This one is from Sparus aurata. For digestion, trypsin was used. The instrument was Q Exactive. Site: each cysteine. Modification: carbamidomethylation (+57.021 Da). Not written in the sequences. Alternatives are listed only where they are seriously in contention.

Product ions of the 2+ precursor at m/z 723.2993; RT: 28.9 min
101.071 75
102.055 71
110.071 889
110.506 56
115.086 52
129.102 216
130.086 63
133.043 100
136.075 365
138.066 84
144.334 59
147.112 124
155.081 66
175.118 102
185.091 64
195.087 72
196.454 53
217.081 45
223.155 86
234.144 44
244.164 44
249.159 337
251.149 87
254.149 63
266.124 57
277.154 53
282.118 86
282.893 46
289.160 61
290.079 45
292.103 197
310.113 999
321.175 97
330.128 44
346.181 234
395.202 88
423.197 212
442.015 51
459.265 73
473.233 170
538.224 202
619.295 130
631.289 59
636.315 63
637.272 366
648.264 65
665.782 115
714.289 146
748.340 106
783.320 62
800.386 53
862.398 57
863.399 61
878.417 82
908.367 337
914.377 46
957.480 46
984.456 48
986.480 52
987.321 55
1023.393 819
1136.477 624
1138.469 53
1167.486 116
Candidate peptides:
1) DGHLDCECIGGGR 0.99
Calculated mass: 1444.5823 Da | Mass error: +1.2 ppm | Matched intensity: 66% | Source protein: 14 kDa phosphohistidine phosphatase (PHPT1, A0A671YVG0) | Location: 69-81 | Taxon: Sparus aurata | Measured neutral mass: 1444.584 Da | Order not shown by the fragments: none
Interpreted peaks:
- immonium E, 102.055
- immonium H, 110.071
- immonium C(cam), 133.043
- y(1), 175.118
- int. GH, 195.087
- int. HL-CO, 223.155
- int. HL, 251.149
- a(3), 282.118
- y(3), 289.160
- int. CE, 290.079
- b(3)-H2O, 292.103
- b(3), 310.113
- y(4), 346.181
- a(4), 395.202
- b(4), 423.197
- y(5), 459.265
- b(5), 538.224
- y(6), 619.295
- y(11)^2+, 637.272
- y(12)^2+, 665.782
- parent-H2O^2+, 714.289
- y(7), 748.340
- y(8), 908.367
- b(8), 987.321
- y(9), 1023.393
- y(10), 1136.477